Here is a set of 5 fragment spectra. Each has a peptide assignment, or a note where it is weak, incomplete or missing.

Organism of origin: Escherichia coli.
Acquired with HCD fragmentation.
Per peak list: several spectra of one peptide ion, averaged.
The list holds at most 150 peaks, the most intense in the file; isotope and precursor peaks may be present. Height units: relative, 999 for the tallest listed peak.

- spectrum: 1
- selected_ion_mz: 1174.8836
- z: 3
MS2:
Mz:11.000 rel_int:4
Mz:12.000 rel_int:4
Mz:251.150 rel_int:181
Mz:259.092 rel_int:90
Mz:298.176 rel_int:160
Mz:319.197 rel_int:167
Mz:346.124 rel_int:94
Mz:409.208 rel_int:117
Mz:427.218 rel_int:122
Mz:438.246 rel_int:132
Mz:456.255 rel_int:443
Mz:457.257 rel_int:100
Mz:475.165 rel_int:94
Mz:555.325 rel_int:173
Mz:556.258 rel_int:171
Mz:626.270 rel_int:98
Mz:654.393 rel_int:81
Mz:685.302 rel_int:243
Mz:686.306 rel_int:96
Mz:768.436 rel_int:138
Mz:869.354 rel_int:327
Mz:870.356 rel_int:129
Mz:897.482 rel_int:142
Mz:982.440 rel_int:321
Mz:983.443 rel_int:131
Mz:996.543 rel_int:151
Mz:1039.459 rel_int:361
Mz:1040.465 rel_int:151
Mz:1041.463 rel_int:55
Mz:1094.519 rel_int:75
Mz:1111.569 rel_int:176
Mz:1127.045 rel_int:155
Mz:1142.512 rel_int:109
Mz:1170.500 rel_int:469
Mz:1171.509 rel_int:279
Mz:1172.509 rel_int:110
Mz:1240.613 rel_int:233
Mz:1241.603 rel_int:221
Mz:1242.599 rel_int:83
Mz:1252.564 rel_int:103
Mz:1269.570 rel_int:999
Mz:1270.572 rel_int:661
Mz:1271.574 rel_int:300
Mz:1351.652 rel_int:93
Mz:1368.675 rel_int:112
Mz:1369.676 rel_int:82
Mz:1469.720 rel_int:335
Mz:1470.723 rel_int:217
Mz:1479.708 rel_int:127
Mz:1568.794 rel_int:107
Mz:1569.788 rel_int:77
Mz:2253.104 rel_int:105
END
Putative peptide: HISC[Carbamidomethyl]QN[Deamidated]EIGMVPISEEEVTQEDVENVVHTAK
How sure: 0.70
Competing matches: HISC[Carbamidomethyl]QNEIGMVPISEEEVTQ[Deamidated]EDVENVVHTAK (0.25)
The fragments leave the site open.
Protein's organism: Escherichia coli
Assigned peaks for the first candidate:
  251.150 b2
  259.092 int(EE)
  298.176 int(PIS)
  319.197 y3
  346.124 int(SEE)
  427.218 int(PISE)
  438.246 y4-H2O
  456.255 y4
  457.257 y4 M+1
  475.165 int(SEEE)
  555.325 y5
  556.258 int(PISEE)
  626.270 b5
  654.393 y6
  685.302 int(PISEEE)
  686.306 int(PISEEE) M+1
  768.436 y7
  897.482 y8
  996.543 y9
  1111.569 y10
  1127.045 y20 2+
  1240.613 y11
  1241.603 y11 M+1
  1242.599 y11 M+2
  1351.652 y12-NH3
  1368.675 y12
  1369.676 y12 M+1
  1469.720 y13
  1470.723 y13 M+1
  1568.794 y14
  1569.788 y14 M+1
  2253.104 y20

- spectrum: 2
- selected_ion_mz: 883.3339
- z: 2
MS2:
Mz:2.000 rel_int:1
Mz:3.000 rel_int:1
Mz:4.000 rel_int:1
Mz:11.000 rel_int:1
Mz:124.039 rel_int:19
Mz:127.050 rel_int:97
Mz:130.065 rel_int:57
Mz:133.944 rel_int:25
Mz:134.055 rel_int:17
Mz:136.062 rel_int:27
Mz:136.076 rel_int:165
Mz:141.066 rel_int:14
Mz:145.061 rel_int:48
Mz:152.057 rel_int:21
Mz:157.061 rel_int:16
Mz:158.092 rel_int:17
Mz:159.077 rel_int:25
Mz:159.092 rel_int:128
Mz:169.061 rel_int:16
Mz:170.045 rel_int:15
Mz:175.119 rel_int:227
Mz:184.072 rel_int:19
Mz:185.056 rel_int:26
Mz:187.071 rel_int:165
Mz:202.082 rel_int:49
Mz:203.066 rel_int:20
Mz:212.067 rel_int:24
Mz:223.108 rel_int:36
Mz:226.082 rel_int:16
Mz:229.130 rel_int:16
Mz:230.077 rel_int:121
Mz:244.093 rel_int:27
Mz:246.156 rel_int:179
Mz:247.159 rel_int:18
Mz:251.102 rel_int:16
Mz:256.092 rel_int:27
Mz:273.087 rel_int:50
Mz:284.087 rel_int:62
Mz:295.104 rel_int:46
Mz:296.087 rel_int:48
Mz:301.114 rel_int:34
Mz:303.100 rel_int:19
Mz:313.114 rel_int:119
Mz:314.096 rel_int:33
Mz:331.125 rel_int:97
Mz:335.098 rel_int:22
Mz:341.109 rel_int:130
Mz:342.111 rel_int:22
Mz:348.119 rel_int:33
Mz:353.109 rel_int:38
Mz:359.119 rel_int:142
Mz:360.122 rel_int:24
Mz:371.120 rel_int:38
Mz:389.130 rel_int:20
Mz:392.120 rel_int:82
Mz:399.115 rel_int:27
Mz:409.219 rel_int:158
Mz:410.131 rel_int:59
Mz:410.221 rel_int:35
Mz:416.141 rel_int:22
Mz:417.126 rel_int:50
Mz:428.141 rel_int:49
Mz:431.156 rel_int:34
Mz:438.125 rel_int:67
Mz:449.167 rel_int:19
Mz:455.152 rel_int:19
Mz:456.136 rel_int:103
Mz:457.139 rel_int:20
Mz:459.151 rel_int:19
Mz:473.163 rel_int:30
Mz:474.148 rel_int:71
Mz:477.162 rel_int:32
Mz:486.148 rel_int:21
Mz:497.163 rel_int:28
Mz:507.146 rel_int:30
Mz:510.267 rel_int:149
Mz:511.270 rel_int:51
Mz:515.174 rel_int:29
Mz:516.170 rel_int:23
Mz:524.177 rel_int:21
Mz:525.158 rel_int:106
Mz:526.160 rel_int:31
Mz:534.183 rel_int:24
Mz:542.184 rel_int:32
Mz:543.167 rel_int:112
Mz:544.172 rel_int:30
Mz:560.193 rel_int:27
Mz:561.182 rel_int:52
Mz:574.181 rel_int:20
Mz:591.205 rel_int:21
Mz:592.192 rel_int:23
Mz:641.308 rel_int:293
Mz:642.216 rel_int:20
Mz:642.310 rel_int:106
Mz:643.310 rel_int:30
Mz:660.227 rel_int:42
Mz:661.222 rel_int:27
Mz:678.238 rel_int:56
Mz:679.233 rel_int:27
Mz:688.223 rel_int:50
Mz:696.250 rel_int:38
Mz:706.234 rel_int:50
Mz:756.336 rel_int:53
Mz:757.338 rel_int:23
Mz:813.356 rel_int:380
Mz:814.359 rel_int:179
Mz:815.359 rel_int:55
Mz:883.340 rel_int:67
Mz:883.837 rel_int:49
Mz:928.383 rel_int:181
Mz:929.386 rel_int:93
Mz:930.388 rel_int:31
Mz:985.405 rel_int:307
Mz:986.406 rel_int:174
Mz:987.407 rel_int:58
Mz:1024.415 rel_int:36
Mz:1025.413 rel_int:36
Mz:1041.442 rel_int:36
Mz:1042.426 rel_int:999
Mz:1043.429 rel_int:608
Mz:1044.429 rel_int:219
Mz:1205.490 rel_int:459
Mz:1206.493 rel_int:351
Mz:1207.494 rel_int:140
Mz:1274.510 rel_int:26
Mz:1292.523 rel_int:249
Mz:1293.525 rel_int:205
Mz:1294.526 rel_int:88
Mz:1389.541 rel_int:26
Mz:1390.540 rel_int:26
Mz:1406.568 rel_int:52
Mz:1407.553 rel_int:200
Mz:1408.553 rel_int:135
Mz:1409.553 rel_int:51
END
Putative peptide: GN[Deamidated]GEDSYGGN[Deamidated]GDMTYAR
How sure: 0.99
Molecular formula: C70H100N20O32S
Theoretical neutral mass: 1764.6533 Da
Bond coverage: 14 of 16
Assigned peaks:
  136.076 Y immonium
  145.061 a2
  158.092 y1-NH3
  159.077 int(GE-CO)
  169.061 int(GE-H2O)
  175.119 y1
  185.056 int(DS-H2O)
  187.071 int(GE)
  202.082 a3
  203.066 int(DS)
  212.067 b3-H2O
  223.108 int(SY-CO)
  229.130 y2-NH3
  230.077 b3
  246.156 y2
  247.159 y2 M+1
  251.102 int(SY)
  331.125 a4
  341.109 b4-H2O
  342.111 b4-H2O M+1
  348.119 int(DMT)
  359.119 b4
  360.122 b4 M+1
  389.130 int(GEDS)
  409.219 y3
  410.221 y3 M+1
  417.126 int(N[Deamidated]GED)
  456.136 b5-H2O
  457.139 b5-H2O M+1
  474.148 b5
  510.267 y4
  511.270 y4 M+1
  543.167 b6-H2O
  544.172 b6-H2O M+1
  561.182 b6
  641.308 y5
  642.310 y5 M+1
  643.310 y5 M+2
  706.234 b7-H2O
  756.336 y6
  757.338 y6 M+1
  813.356 y7
  814.359 y7 M+1
  815.359 y7 M+2
  883.340 prec 2+
  883.837 prec 2+ M+1
  928.383 y8
  929.386 y8 M+1
  930.388 y8 M+2
  985.405 y9
  986.406 y9 M+1
  987.407 y9 M+2
  1024.415 y10-H2O
  1025.413 y10-H2O M+1
  1042.426 y10
  1043.429 y10 M+1
  1044.429 y10 M+2
  1205.490 y11
  1206.493 y11 M+1
  1207.494 y11 M+2
  1274.510 y12-H2O
  1292.523 y12
  1293.525 y12 M+1
  1294.526 y12 M+2
  1389.541 y13-H2O
  1390.540 y13-H2O M+1
  1407.553 y13
  1408.553 y13 M+1
  1409.553 y13 M+2

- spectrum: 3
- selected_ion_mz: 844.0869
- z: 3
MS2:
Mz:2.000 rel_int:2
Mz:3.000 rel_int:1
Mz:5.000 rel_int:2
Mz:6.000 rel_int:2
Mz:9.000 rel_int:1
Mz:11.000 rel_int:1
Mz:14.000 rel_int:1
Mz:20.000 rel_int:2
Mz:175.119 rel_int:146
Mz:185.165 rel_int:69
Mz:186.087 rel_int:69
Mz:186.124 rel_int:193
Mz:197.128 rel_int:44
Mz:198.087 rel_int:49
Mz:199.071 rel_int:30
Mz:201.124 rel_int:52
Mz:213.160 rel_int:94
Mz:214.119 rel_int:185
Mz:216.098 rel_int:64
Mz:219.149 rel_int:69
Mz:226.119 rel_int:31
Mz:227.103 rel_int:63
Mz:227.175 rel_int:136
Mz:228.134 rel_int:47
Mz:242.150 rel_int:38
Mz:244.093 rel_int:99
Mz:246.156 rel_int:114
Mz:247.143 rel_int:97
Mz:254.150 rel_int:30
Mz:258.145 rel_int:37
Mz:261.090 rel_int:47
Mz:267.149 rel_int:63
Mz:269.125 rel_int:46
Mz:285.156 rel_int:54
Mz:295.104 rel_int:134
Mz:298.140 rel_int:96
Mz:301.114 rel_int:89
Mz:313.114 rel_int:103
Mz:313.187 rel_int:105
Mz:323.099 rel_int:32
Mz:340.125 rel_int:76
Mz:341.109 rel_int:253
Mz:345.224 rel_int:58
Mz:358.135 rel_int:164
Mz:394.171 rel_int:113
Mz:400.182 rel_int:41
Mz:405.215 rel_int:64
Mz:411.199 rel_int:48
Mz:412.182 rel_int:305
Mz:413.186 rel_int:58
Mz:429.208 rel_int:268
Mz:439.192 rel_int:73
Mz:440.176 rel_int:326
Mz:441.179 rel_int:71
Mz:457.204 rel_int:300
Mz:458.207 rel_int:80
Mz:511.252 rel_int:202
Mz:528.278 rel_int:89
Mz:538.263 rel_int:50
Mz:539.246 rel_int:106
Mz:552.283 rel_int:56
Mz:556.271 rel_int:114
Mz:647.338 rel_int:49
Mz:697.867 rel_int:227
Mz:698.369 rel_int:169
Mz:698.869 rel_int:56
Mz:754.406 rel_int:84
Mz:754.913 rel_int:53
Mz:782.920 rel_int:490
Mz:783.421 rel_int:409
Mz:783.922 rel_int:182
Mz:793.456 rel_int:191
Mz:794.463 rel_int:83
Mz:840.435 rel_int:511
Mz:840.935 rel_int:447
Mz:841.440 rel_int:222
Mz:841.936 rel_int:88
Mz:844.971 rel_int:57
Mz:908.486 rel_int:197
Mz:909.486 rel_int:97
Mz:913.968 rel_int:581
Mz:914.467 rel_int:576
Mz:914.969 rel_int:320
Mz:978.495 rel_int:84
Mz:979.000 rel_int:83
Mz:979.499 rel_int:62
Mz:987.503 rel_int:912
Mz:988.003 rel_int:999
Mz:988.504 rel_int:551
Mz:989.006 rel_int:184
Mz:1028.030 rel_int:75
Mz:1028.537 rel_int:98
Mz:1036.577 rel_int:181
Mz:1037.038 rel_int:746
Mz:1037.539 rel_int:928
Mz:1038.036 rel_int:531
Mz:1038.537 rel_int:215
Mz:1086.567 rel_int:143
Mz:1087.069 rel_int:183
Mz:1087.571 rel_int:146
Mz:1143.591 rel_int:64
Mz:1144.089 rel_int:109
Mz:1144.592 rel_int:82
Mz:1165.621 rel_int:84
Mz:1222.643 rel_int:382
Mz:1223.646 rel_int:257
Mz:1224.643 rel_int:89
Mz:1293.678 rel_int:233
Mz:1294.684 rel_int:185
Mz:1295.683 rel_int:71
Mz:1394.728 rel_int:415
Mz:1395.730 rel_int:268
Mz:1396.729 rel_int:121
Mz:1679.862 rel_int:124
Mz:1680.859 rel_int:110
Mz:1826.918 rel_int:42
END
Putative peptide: GN[Deamidated]AN[Deamidated]VVFFDGITAGEKDFSTLVAR
How sure: 0.99
Molecular formula: C113H172N28O38
Theoretical neutral mass: 2529.2387 Da
Bond coverage: 18 of 23
Protein's organism: Escherichia coli
Assigned peaks:
  175.119 y1
  185.165 int(LV-CO)
  213.160 int(LV)
  216.098 a3
  219.149 int(VF-CO)
  244.093 b3
  246.156 y2
  247.143 int(VF)
  258.145 int(EK)
  341.109 b4-H2O
  345.224 y3
  440.176 b5-H2O
  441.179 b5-H2O M+1
  539.246 b6-H2O
  647.338 y12 2+
  697.867 y13 2+
  698.369 y13 2+ M+1
  698.869 y13 2+ M+2
  754.406 y14 2+
  754.913 y14 2+ M+1
  782.920 y15 2+
  783.421 y15 2+ M+1
  783.922 y15 2+ M+2
  793.456 y7
  794.463 y7 M+1
  840.435 y16 2+
  840.935 y16 2+ M+1
  841.440 y16 2+ M+2
  841.936 y16 2+ M+3
  908.486 y8
  909.486 y8 M+1
  913.968 y17 2+
  914.467 y17 2+ M+1
  914.969 y17 2+ M+2
  978.495 y18-H2O 2+
  979.000 y18-H2O 2+ M+1
  979.499 y18-H2O 2+ M+2
  987.503 y18 2+
  988.003 y18 2+ M+1
  988.504 y18 2+ M+2
  989.006 y18 2+ M+3
  1028.030 y19-H2O 2+
  1028.537 y19-H2O 2+ M+1
  1036.577 y9
  1037.038 y19 2+
  1037.539 y19 2+ M+1
  1038.036 y19 2+ M+2
  1038.537 y19 2+ M+3
  1086.567 y20 2+
  1087.069 y20 2+ M+1
  1087.571 y20 2+ M+2
  1144.089 y21 2+
  1144.592 y21 2+ M+1
  1165.621 y10
  1222.643 y11
  1223.646 y11 M+1
  1224.643 y11 M+2
  1293.678 y12
  1294.684 y12 M+1
  1295.683 y12 M+2
  1394.728 y13
  1395.730 y13 M+1
  1396.729 y13 M+2
  1679.862 y16
  1680.859 y16 M+1
  1826.918 y17

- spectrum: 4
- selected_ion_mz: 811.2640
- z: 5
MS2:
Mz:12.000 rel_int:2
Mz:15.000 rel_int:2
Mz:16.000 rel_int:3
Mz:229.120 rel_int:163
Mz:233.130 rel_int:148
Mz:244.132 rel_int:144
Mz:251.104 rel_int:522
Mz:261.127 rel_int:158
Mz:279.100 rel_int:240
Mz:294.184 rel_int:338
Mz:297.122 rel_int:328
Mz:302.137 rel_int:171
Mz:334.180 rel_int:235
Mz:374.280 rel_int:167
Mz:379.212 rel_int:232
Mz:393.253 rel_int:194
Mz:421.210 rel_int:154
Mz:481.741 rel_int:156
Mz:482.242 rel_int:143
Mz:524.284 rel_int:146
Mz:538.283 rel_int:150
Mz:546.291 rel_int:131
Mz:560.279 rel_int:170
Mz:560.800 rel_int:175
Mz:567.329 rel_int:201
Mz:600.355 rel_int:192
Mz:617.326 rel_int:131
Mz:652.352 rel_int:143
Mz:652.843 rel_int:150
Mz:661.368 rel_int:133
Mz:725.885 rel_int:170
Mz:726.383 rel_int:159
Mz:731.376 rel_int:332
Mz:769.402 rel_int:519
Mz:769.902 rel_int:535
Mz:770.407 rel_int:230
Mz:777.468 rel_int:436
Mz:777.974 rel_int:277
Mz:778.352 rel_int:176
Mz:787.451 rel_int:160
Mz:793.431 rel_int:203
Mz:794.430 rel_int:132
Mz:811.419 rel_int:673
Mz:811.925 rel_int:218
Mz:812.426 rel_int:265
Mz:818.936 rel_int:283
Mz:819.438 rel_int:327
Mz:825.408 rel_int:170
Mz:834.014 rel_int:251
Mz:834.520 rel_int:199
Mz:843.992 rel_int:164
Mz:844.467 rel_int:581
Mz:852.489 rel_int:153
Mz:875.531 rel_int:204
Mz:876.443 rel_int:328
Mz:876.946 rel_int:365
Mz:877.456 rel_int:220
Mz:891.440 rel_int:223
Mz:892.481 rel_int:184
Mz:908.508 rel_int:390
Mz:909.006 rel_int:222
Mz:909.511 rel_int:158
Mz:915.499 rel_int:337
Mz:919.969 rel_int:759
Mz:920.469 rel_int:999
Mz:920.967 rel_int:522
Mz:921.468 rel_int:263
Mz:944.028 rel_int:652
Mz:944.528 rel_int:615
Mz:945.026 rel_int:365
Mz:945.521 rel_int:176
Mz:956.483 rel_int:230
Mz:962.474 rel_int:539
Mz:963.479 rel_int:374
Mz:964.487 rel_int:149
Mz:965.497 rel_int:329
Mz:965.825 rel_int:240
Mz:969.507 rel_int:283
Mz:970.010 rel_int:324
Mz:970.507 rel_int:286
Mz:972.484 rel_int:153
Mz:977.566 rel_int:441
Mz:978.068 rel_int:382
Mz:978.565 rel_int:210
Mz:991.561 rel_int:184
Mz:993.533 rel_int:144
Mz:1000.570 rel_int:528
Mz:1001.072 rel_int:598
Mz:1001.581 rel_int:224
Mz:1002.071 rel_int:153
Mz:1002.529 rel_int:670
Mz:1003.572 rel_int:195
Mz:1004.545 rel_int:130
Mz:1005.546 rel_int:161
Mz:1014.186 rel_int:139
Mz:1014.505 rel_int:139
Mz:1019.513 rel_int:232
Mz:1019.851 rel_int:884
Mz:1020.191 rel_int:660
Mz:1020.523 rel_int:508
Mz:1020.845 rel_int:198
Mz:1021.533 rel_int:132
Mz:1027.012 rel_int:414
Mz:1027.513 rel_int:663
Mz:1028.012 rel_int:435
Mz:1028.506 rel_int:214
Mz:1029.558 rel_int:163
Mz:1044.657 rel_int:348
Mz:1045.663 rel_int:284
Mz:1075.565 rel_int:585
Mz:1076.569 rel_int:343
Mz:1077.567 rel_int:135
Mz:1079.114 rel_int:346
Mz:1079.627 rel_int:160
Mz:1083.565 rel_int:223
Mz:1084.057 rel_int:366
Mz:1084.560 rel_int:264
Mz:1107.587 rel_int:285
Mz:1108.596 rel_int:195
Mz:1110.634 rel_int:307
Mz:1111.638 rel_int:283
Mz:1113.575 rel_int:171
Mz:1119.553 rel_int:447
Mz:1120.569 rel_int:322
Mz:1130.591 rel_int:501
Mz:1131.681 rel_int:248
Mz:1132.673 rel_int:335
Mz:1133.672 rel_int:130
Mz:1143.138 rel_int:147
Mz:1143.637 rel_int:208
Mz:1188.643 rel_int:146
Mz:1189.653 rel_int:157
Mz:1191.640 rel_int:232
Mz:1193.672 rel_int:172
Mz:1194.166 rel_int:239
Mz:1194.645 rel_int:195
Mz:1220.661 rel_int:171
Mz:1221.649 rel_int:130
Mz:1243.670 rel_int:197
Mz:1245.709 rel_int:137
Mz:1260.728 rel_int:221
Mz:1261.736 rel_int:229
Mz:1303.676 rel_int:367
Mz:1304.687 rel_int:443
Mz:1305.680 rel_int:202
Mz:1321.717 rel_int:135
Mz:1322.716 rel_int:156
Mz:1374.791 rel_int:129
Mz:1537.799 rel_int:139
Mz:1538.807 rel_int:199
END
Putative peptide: GLAHPLKPVVLLGSNGLTEGVLAEIEQALEHHELIKVK
How sure: 0.90
Molecular formula: C184H307N49O53
Theoretical neutral mass: 4051.2834 Da
Bond coverage: 12 of 37
Protein's organism: Escherichia coli
Assigned peaks:
  374.280 y3
  379.212 b4
  777.468 b16 2+
  777.974 b16 2+ M+1
  787.451 y13 2+
  834.014 b17 2+
  834.520 b17 2+ M+1
  843.992 y14 2+
  875.531 b18-H2O 2+
  908.508 y15 2+
  909.006 y15 2+ M+1
  909.511 y15 2+ M+2
  944.028 y16 2+
  944.528 y16 2+ M+1
  945.026 y16 2+ M+2
  945.521 y16 2+ M+3
  977.566 b20 2+
  978.068 b20 2+ M+1
  978.565 b20 2+ M+2
  991.561 y17-H2O 2+
  1000.570 y17 2+
  1001.072 y17 2+ M+1
  1001.581 y17 2+ M+2
  1002.071 y17 2+ M+3
  1110.634 b23-NH3 2+
  1132.673 y9
  1133.672 y9 M+1
  1143.138 y20 2+
  1143.637 y20 2+ M+1
  1193.672 y21 2+
  1194.166 y21 2+ M+1

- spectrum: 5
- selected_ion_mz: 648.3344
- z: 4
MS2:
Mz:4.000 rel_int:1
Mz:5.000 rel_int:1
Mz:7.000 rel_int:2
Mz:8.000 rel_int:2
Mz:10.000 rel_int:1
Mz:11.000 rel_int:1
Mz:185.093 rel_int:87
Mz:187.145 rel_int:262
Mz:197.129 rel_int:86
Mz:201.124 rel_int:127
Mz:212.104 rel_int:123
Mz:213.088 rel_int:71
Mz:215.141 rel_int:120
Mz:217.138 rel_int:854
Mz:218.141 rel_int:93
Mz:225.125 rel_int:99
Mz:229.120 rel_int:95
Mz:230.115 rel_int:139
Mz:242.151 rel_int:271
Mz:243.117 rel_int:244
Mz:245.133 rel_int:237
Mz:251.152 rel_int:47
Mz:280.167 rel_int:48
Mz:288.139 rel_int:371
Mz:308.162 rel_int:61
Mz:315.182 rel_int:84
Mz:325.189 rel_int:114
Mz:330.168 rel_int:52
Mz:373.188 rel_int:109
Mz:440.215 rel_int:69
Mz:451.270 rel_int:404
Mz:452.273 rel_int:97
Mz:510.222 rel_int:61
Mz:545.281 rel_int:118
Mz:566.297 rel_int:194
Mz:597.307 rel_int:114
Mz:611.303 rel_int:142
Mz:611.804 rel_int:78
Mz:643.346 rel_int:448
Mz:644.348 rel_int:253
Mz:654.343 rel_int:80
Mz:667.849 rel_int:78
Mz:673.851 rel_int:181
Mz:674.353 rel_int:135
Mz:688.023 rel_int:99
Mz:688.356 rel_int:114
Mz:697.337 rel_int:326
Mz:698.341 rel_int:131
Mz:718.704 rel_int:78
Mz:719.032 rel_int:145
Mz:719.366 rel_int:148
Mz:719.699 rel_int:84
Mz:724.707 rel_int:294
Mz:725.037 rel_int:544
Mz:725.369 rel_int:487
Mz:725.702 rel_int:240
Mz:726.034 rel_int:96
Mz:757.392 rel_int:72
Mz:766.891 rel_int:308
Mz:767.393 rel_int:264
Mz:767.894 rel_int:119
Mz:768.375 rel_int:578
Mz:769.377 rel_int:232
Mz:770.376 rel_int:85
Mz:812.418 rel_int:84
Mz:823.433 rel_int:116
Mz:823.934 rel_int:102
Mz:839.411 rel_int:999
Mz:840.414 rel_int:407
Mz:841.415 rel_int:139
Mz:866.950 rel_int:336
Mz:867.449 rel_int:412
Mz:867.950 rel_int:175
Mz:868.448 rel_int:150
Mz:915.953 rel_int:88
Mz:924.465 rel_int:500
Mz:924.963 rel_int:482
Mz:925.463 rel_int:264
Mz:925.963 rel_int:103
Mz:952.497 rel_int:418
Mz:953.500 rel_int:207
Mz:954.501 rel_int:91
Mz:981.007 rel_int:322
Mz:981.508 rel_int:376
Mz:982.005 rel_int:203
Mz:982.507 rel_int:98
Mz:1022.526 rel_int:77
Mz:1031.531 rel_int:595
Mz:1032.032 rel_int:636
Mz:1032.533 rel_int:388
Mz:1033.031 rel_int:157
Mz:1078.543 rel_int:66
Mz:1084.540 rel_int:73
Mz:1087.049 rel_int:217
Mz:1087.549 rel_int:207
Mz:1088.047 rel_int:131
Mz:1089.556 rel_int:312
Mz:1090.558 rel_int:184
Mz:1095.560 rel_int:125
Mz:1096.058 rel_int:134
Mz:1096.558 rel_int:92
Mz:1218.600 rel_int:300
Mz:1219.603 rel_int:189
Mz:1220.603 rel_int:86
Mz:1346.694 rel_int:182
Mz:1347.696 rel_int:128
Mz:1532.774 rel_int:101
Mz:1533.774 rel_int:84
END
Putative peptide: GVMLQTLDSLWKEHLAAMDYLR
How sure: 0.99
Molecular formula: C116H184N30O33S2
Theoretical neutral mass: 2589.3084 Da
Bond coverage: 17 of 21
Protein's organism: Escherichia coli
Assigned peaks:
  187.145 int(TL-CO)
  197.129 int(TL-H2O)
  201.124 int(SL)
  212.104 int(QT-H2O)
  215.141 int(TL)
  217.138 int(ML-CO)
  218.141 int(ML-CO) M+1
  229.120 int(LD)
  230.115 int(QT)
  242.151 int(LQ)
  245.133 int(ML)
  251.152 int(HL)
  288.139 b3
  315.182 int(WK)
  330.168 int(TLD)
  373.188 int(MLQ)
  451.270 y3
  452.273 y3 M+1
  545.281 y9 2+
  566.297 y4
  654.343 y16 3+
  673.851 y11 2+
  674.353 y11 2+ M+1
  688.023 y17 3+
  688.356 y17 3+ M+1
  697.337 y5
  698.341 y5 M+1
  766.891 y12 2+
  767.393 y12 2+ M+1
  767.894 y12 2+ M+2
  768.375 y6
  769.377 y6 M+1
  770.376 y6 M+2
  823.433 y13 2+
  823.934 y13 2+ M+1
  839.411 y7
  840.414 y7 M+1
  841.415 y7 M+2
  866.950 y14 2+
  867.449 y14 2+ M+1
  867.950 y14 2+ M+2
  868.448 y14 2+ M+3
  915.953 y15-NH3 2+
  924.465 y15 2+
  924.963 y15 2+ M+1
  925.463 y15 2+ M+2
  925.963 y15 2+ M+3
  952.497 y8
  953.500 y8 M+1
  954.501 y8 M+2
  981.007 y16 2+
  981.508 y16 2+ M+1
  982.005 y16 2+ M+2
  982.507 y16 2+ M+3
  1022.526 y17-H2O 2+
  1031.531 y17 2+
  1032.032 y17 2+ M+1
  1032.533 y17 2+ M+2
  1033.031 y17 2+ M+3
  1087.049 y18-NH3 2+
  1087.549 y18-NH3 2+ M+1
  1088.047 y18-NH3 2+ M+2
  1089.556 y9
  1090.558 y9 M+1
  1095.560 y18 2+
  1096.058 y18 2+ M+1
  1096.558 y18 2+ M+2
  1218.600 y10
  1219.603 y10 M+1
  1220.603 y10 M+2
  1346.694 y11
  1347.696 y11 M+1
  1532.774 y12
  1533.774 y12 M+1